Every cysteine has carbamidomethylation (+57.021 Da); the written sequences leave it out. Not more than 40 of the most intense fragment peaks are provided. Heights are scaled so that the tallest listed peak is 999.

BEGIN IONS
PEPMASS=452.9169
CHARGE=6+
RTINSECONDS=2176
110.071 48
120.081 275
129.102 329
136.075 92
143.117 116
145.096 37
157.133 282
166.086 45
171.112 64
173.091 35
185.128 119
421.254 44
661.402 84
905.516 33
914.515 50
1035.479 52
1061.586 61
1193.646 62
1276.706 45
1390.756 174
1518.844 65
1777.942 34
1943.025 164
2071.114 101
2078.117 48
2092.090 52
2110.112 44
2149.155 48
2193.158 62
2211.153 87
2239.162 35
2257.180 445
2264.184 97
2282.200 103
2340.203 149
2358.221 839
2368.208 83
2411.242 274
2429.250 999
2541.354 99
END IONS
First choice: VALATGEKGFGYKNSKFHRVIKDF
Estimated probability: 99%
Modified residues: none
Calculated monoisotopic mass: 2711.4548 Da
Intensity explained: 78%
Cleavages seen: 13 of 23
Protein's organism: Mus musculus
Peak labels: y(21) at 2429.250; y(20) at 2358.221; y(19) at 2257.180; int AL-CO at 157.133; immonium F at 120.081; y(21)-H2O at 2411.242; y(11) at 1390.756; y(16) at 1943.025; y(20)-H2O at 2340.203; int AL at 185.128; a(2) at 143.117; y(17) at 2071.114; immonium Y at 136.075; y(12) at 1518.844; b(2) at 171.112; y(8) at 1061.586; b(19) at 2092.090; y(7) at 914.515; immonium H at 110.071; y(1) at 166.086; y(10) at 1276.706; int AT-CO at 145.096; y(19)-H2O at 2239.162; int AT at 173.091

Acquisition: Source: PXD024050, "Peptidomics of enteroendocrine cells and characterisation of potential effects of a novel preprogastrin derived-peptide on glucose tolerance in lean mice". The sample material stems from Mus musculus. Peptides analyzed as is, no protease digest. Acquisition instrument: Q Exactive.